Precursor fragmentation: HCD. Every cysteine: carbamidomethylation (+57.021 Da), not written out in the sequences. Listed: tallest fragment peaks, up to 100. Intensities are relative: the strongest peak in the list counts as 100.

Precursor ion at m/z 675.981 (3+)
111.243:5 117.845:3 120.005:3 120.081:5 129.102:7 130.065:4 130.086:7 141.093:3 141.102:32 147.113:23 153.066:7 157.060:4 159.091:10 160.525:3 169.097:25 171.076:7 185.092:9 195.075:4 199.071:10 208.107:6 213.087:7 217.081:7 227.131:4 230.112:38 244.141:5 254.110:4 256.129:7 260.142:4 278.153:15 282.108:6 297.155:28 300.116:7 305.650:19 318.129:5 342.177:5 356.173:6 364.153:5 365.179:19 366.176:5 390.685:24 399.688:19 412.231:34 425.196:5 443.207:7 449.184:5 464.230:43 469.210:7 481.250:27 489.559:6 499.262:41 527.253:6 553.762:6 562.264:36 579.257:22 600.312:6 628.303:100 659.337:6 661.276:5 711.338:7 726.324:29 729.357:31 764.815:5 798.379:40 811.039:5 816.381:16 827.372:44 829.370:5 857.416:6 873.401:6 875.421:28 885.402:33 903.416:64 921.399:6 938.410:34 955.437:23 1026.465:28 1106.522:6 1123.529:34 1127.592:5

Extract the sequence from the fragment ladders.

The precursor appears at m/z 675.981 with charge 3+; its neutral mass is 2024.921 Da.

From the C-terminus, the y series, with water plus one proton (19.018) as its origin:
y1 147.113: +128.095 = K
y2 278.153: +131.040 = M
y3 464.230: +186.077 = W
y4 579.257: +115.027 = D
y5 726.324: +147.067 = F
y6 827.372: +101.048 = T
y7 955.437: +128.065 = Q
y8 1026.465: +71.028 = A
y9 1123.529: +97.064 = P
Going from the last y ion to the whole peptide (MH+): 902.40 = an unread stretch

b fragments, read from the N-terminus, starting with one proton (1.007):
b2 244.141: +243.134 = a gap consistent with D + K, or R + S
b4 412.231: +168.090 = a gap consistent with A + P
b5 499.262: +87.031 = S
b6 628.303: +129.041 = E
b7 729.357: +101.054 = T
b8 816.381: +87.024 = S
b9 903.416: +87.035 = S

So far the sequence reads {243.134}{168.090}SETSSPAQTFDWMK, with masses in place of the unread parts.

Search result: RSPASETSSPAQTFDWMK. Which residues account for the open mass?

The gap of 243.134 is RS, calculated 243.133.
The gap of 168.090 is PA, calculated 168.090.
Peptide mass: 2024.926 Da (calculated).

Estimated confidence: 99%
Annotation: 147.113 y_1 +K, 278.153 y_2 +M, 464.230 y_3 +W, 579.257 y_4 +D, 726.324 y_5 +F, 827.372 y_6 +T, 955.437 y_7 +Q, 1026.465 y_8 +A, 1123.529 y_9 +P, 562.264 y_9++, 244.141 b_2 +RS, 412.231 b_4 +PA, 499.262 b_5 +S, 628.303 b_6 +E, 729.357 b_7 +T, 365.179 b_7++, 816.381 b_8 +S, 903.416 b_9 +S, 129.102 y_1-H2O, 130.086 y_1-NH3, 260.142 y_2-H2O, 938.410 y_7-NH3, 469.210 y_7-H2O++, 481.250 b_5-H2O, 305.650 b_6-H2O++, 711.338 b_7-H2O, 356.173 b_7-H2O++, 798.379 b_8-H2O, 399.688 b_8-H2O++, 885.402 b_9-H2O, 443.207 b_9-H2O++, 527.253 b_11-H2O++, 600.312 a_6, 875.421 a_9, 141.102 internal PA-CO, 169.097 internal PA, 185.092 internal SP, 199.071 internal SE-H2O, 217.081 internal SE, 230.112 internal QT, 256.129 internal SPA, 297.155 internal PAQ, 318.129 internal WM, 449.184 internal FDW, 120.081 imm(F), 159.091 imm(W)